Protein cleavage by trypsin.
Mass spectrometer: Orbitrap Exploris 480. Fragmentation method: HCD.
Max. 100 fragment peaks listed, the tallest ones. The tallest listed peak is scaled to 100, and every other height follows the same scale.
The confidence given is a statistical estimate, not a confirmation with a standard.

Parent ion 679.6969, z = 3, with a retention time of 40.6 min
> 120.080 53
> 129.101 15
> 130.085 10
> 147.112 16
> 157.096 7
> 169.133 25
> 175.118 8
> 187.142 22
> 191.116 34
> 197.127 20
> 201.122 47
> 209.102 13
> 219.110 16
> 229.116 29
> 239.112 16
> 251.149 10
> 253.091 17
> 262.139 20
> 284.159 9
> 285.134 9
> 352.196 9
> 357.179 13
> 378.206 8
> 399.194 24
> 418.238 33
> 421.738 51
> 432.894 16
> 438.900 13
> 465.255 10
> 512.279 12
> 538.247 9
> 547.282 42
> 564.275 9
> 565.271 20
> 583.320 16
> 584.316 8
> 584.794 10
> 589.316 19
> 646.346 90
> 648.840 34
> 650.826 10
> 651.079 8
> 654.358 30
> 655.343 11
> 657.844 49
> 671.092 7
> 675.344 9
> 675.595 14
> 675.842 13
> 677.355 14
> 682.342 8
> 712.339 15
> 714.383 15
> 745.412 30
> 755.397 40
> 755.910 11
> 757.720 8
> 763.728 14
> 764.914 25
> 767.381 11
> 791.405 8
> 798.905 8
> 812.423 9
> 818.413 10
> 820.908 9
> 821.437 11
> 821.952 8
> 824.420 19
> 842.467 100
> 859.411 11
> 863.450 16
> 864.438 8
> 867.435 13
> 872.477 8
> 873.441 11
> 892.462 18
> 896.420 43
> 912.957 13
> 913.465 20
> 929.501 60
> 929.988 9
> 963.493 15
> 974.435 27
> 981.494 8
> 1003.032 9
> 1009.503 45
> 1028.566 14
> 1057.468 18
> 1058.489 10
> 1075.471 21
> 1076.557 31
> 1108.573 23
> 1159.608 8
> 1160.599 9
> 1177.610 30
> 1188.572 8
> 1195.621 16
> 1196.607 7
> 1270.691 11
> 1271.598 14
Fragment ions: 175.118 -> y1 | 418.238 -> y4 | 547.282 -> y5 | 646.346 -> y6 | 745.412 -> y7 | 842.467 -> y8 | 421.738 -> y8^2 | 929.501 -> y9 | 465.255 -> y9^2 | 1028.566 -> y10 | 1270.691 -> y12 | 219.110 -> b2 | 767.381 -> b7 | 896.420 -> b8 | 1009.503 -> b9 | 1108.573 -> b10 | 873.441 -> b17-18^2 | 191.116 -> a2 | 284.159 -> int. VSP | 564.275 -> int. PSHLE | 677.355 -> int. PSHLEI | 120.080 -> Imm-F
Interpretation: AFNPSHLEIVSPVVEGSVR
Conf.: secure, 99%
PTMs: none; Elemental formula: C91H145N25O28; Monoisotopic mass: 2036.0691 Da; Error: -0.1 ppm; Explained intensity: 37%; Bonds covered: 11 of 18